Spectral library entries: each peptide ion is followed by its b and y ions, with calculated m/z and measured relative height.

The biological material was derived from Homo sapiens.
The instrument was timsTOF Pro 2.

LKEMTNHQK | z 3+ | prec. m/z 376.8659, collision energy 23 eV
<peaks>
• 508.253 → 100 = y8 2+
• 758.361 → 75 = y6
• 526.273 → 56 = y4
• 627.321 → 54 = y5
• 371.229 → 48 = b3
• 275.171 → 40 = y2
• 412.230 → 22 = y3
</peaks>

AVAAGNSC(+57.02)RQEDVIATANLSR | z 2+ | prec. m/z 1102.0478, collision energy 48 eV
<peaks>
• 1015.474 → 100 = b10
• 484.251 → 79 = b6
• 489.278 → 72 = y4
• 732.400 → 45 = y7
• 1259.543 → 40 = b12
</peaks>

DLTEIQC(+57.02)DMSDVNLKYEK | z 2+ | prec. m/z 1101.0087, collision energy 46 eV
<peaks>
• 572.293 → 100 = b5
• 459.209 → 75 = b4
• 794.441 → 58 = y6
• 1634.704 → 47 = b14
• 439.219 → 18 = y3
</peaks>

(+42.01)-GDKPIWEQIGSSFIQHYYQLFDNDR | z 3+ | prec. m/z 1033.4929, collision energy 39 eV
<peaks>
• 1348.145 → 100 = b22 2+
• 996.479 → 99 = b8
• 1070.490 → 98 = y8
• 1378.659 → 82 = y22 2+
• 995.458 → 77 = y16 2+
• 685.810 → 67 = y10 2+
• 343.161 → 60 = b3
• 907.427 → 55 = y7
• 1096.526 → 45 = b18 2+
• 440.214 → 35 = b4
• 966.947 → 35 = y15 2+
• 553.298 → 28 = b5
• 666.284 → 27 = y5
• 1340.648 → 25 = b12
• 739.377 → 13 = b6
</peaks>

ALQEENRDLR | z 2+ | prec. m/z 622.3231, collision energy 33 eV
<peaks>
• 288.203 → 100 = y2
• 673.374 → 10 = y5
• 841.416 → 10 = b7
• 956.443 → 10 = b8
• 1069.527 → 10 = b9
• 931.459 → 9 = y7
</peaks>

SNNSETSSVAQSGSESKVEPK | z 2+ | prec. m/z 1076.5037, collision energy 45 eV
<peaks>
• 532.200 → 100 = b5
• 1175.590 → 72 = y11
• 373.208 → 70 = y3
• 1105.476 → 70 = b11
• 960.500 → 67 = y9
• 977.417 → 66 = b10
• 1047.532 → 58 = y10
• 244.166 → 56 = y2
• 720.279 → 48 = b7
• 633.247 → 42 = b6
• 906.380 → 36 = b9
• 1192.508 → 36 = b12
• 1246.627 → 34 = y12
• 1620.807 → 31 = y16
</peaks>